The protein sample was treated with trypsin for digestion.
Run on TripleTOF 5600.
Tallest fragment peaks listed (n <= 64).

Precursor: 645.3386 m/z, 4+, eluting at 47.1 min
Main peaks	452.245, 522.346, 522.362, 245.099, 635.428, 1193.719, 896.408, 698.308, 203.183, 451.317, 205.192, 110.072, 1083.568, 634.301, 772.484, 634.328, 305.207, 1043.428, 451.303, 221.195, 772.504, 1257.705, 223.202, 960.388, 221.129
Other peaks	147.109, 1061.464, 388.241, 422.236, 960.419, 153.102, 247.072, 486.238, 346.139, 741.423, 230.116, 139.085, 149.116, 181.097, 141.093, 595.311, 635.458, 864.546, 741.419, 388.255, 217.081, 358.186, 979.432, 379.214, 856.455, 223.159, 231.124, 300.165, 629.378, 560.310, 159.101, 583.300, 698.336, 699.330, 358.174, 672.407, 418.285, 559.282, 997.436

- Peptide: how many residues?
  The peptide is 16 residues long.

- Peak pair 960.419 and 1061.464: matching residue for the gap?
  The peaks are 101.045 apart, matching threonine (T) with residue mass 101.048.

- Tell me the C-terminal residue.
  Residue: lysine (K).

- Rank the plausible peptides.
  (+304.21)-M(+15.99)MDFDTFLPM(+15.99)LQHIAK(+304.21) (confidence 90%); alternatively (+304.21)-MM(+15.99)DFDTFLPM(+15.99)LQHIAK(+304.21) (confidence 10%)
Too few site-determining ions to place the modification firmly.

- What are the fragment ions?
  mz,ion
452.25,b1
522.36,y2
635.43,y3
896.41,b5-CH4SO
698.31,b3
451.32,y1
110.07,imm H
1043.43,b6-H2O
772.50,y4
1257.71,y8
1061.46,b6
960.42,b5
486.24,PM(+15.99)LQ internal
629.38,y8^2

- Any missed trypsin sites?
  No.